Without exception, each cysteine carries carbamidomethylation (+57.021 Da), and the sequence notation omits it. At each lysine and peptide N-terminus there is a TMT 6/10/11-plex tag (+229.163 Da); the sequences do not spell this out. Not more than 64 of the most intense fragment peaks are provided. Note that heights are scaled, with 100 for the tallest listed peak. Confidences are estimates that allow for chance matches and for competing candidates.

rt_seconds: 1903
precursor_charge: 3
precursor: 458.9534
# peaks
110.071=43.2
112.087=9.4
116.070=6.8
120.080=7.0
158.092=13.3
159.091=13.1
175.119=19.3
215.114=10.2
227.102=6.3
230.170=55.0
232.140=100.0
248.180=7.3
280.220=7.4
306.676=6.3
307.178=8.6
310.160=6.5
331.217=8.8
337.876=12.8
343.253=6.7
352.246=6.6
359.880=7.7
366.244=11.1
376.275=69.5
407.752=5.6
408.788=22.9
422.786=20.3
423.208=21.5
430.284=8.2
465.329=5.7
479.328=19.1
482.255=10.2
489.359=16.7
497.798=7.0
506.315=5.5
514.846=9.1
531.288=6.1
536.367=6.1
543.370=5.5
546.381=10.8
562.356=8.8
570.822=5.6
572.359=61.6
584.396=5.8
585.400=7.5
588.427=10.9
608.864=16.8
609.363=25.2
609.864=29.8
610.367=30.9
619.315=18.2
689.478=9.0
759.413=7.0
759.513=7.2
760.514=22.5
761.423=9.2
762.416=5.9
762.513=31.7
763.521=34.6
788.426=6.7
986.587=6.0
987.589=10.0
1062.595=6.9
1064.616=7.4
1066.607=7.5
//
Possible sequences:
1. KGSLLADGR [0.99]
Modifications: only the fixed ones; Elemental formula: C54[13C]8H109N15[15N]2O17; Error: -0.9 ppm; Matched intensity: 34%; Protein: Ceruloplasmin (Cp, Q61147); Organism: Mus musculus; Neutral mass: 1373.838 Da; Order not fixed by the main ion series: G2-S3
Annotated peaks: 175.119 (y1); 232.140 (y2); 531.288 (y5); 788.426 (y8); 366.244 (b3++); 422.786 (b4++); 479.328 (b5++); 514.846 (b6++); 572.359 (b7++); 158.092 (y1-NH3); 215.114 (y2-NH3); 112.087 (Imm-R-NH3); 230.170 (whole tag)

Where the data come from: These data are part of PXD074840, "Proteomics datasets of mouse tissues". The sample analysed here came from Mus musculus. The sample: strain: C57BL/6N; sex: male and female mixed in TMT set. The proteins underwent trypsin digestion. Acquisition: HCD on Orbitrap Exploris 240.